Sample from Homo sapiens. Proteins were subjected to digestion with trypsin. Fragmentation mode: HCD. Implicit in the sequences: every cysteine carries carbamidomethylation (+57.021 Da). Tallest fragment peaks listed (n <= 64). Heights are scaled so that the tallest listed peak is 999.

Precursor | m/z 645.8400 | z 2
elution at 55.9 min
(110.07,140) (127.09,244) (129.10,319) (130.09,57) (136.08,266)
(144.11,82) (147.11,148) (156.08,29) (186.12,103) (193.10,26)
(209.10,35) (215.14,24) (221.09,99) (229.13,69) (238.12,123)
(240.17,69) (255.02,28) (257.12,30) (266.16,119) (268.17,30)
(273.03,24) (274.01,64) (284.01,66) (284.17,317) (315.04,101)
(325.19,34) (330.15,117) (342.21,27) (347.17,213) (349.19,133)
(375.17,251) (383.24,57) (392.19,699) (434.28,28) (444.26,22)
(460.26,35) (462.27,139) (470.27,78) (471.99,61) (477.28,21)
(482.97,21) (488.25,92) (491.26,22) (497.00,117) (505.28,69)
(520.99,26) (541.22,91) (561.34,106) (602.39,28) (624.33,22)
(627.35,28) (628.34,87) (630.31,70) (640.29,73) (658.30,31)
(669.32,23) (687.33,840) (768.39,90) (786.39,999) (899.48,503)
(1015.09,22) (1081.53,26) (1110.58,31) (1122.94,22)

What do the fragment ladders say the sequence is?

From precursor m/z 645.8400 and charge 2+, the neutral mass comes to 1289.665 Da.

Reading the y ions from the C-terminus, with water plus a proton (19.018) as the start:
y1 147.11: +128.09 = K
y2 284.17: +137.06 = H
y3 383.24: +99.07 = V
y4 470.27: +87.03 = S
y5 630.31: +160.04 = C(+57.02)
y6 687.33: +57.02 = G
y7 786.39: +99.06 = V
y8 899.48: +113.09 = L/I
Going from the last y ion to the whole peptide (MH+): 391.19 = unidentified residues

b ladder, read from the N-terminal end, beginning with a proton (1.007):
b ion 392.19: +391.18 = unidentified residues
b ion 505.28: +113.09 = L/I

The steps fix {391.18}LVGCSVHK, where a mass stands for residues that they leave open. L stands for leucine or isoleucine, which have the same mass.

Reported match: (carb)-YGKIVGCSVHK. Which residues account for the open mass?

391.18 Da is (carb)-YGK, whose residues add up to 391.186.
Whole peptide: calculated 1289.655 Da, measured 1289.665.

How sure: 90%
Annotated peaks: 147.11 [y1+] | 284.17 [y2+] | 383.24 [y3+] | 470.27 [y4+] | 630.31 [y5+] | 687.33 [y6+] | 786.39 [y7+] | 899.48 [y8+] | 392.19 [b3+] | 505.28 [b4+] | 129.10 [y1-H2O+] | 130.09 [y1-NH3+] | 266.16 [y2-H2O+] | 669.32 [y6-H2O+] | 768.39 [y7-H2O+] | 375.17 [b3-NH3+] | 488.25 [b4-NH3+] | 477.28 [a4+] | 186.12 [internal-GK] | 110.07 [imm H] | 136.08 [imm Y]